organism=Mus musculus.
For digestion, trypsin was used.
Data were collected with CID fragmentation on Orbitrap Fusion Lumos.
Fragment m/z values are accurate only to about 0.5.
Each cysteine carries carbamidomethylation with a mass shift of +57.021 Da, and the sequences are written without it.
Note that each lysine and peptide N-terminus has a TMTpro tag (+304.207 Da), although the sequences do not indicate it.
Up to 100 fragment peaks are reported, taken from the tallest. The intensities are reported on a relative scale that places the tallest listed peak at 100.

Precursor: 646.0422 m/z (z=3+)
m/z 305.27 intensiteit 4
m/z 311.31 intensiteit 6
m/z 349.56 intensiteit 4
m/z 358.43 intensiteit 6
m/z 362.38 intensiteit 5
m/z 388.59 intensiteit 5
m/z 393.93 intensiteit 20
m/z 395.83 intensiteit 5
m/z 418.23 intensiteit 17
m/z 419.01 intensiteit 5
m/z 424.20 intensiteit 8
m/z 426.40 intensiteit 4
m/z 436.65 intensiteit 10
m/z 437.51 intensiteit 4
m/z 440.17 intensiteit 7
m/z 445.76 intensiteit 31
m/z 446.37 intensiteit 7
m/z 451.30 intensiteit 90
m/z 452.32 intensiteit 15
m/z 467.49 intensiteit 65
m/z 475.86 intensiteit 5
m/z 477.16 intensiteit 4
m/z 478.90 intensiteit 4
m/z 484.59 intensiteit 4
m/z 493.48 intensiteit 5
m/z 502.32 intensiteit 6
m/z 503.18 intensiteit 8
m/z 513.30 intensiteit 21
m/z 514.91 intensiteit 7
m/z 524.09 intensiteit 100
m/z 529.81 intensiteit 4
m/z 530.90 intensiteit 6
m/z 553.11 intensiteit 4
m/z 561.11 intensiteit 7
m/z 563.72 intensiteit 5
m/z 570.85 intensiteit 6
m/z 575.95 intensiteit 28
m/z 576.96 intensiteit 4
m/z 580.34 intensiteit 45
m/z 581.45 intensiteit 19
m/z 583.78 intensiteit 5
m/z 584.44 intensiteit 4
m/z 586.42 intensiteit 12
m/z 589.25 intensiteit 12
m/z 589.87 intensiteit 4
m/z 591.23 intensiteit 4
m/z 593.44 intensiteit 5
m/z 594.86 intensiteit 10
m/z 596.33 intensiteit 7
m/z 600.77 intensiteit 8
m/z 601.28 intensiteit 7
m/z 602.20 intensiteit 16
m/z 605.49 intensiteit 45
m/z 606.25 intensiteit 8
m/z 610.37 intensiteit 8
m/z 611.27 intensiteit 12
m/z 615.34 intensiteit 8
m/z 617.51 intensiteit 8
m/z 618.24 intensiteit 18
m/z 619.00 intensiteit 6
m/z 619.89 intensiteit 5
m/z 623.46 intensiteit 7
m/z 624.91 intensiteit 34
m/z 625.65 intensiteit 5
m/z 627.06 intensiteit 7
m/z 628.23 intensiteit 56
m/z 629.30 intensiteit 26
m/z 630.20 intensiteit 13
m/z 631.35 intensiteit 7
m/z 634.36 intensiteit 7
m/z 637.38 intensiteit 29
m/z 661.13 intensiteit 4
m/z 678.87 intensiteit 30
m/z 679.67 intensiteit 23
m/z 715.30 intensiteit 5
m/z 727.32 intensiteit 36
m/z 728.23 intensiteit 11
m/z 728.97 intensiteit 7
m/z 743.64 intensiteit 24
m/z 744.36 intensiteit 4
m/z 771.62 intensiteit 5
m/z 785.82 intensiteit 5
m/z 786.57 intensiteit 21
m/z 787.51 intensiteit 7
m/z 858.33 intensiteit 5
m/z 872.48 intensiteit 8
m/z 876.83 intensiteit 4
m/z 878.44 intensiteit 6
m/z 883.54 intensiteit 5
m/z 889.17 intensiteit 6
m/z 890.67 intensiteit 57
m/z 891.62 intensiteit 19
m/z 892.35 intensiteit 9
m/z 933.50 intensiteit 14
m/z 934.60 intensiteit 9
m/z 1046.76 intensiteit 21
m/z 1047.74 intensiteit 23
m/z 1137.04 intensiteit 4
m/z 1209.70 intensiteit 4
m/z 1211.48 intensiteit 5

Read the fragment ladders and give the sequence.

The neutral mass of the precursor (m/z 646.0422, 3+) is 1935.105 Da.

y fragments, read from the C-terminus, starting with one water and one proton (19.018):
y1 451.30: +432.28 = K(+304.21)
y2 580.34: +129.04 = E
y3 727.32: +146.98 = perhaps F, or M(+15.99)
y4 890.67: +163.35 = Y
Subtracting the last y ion from MH+: 1045.44 = a gap, left open

b-ion series, N-terminus onward, starting at 1.007 (a proton):
b1 418.23: +417.22 = L/I with the terminal +304.21
b? 786.57: +368.34 = a gap, left open
b? 933.50: +146.93 = F
b? 1046.76: +113.26 = L/I
b? 1209.70: +162.94 = Y
MH+ - H2O - last b ion: 708.40 = a gap, left open

From these steps alone: L{368.34}FLY{146.98}EK. Read L as L or I.

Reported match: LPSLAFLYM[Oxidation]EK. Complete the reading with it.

368.34: PSLA, 368.206 by calculation
146.98: M[Oxidation], 147.035 by calculation
Peptide mass: 1935.104 Da (calculated).

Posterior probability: 99%
Marked peaks:
ion	m/z
b7++	524.09
y1	451.30
b6++	467.49
y4	890.67
b8++	605.49
y2	580.34
y3	727.32
y4++	445.76
b9++	678.87
y6++	575.95
b10++	743.64
b7	1046.76
b5	786.57
b5++	393.93
y4 isotope	891.62
y2 isotope	581.45
b1	418.23
b3 or y7-H2O++	602.20
y1 isotope	452.32
b6	933.50
y7++	611.27
y3 isotope	728.23
b6 isotope	934.60
y4-H2O	872.48
b5 isotope	787.51
y5++	502.32
b8	1209.70